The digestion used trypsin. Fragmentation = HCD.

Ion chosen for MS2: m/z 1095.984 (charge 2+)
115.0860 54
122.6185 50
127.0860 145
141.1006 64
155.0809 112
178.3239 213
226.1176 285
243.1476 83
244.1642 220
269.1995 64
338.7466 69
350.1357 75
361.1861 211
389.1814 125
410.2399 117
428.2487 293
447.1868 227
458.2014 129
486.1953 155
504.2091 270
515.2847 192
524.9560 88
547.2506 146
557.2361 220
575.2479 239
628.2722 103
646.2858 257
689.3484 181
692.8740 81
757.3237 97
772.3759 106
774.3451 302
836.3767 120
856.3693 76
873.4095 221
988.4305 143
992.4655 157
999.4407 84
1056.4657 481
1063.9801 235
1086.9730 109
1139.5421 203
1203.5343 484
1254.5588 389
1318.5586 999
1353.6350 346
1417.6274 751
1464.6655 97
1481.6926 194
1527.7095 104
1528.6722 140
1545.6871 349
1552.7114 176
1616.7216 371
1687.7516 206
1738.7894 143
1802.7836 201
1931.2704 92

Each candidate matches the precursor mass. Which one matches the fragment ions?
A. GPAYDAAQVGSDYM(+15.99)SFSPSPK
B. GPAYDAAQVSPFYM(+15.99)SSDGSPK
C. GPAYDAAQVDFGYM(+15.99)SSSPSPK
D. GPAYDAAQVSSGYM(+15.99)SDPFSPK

GPAYDAAQVDFGYM(+15.99)SSSPSPK, candidate C. b and y ions matched: 17 for A, 15 for B, 23 for C and 15 for D.

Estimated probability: 0.99
Fragment matches:
mz,ion
127.0860,a2
155.0809,b2
226.1176,b3
244.1642,y2
350.1357,int(AYD)
361.1861,a4
389.1814,b4
410.2399,y4-H2O
428.2487,y4
447.1868,int(PAYD)
486.1953,b5-H2O
504.2091,b5
515.2847,y5
547.2506,a6
557.2361,b6-H2O
575.2479,b6
628.2722,b7-H2O
646.2858,b7
689.3484,y7
757.3237,b8-NH3
774.3451,b8
836.3767,y8
856.3693,b9-NH3
873.4095,b9
988.4305,b10
992.4655,y10-CH4SO
999.4407,y9
1056.4657,y10
1063.9801,precursor-CH4SO 2+
1086.9730,precursor-H2O 2+
1139.5421,y11-CH4SO
1203.5343,y11
1254.5588,y12-CH4SO
1318.5586,y12
1353.6350,y13-CH4SO
1417.6274,y13
1481.6926,y14-CH4SO
1528.6722,y14-NH3
1545.6871,y14
1616.7216,y15
1687.7516,y16
1738.7894,y17-CH4SO
1802.7836,y17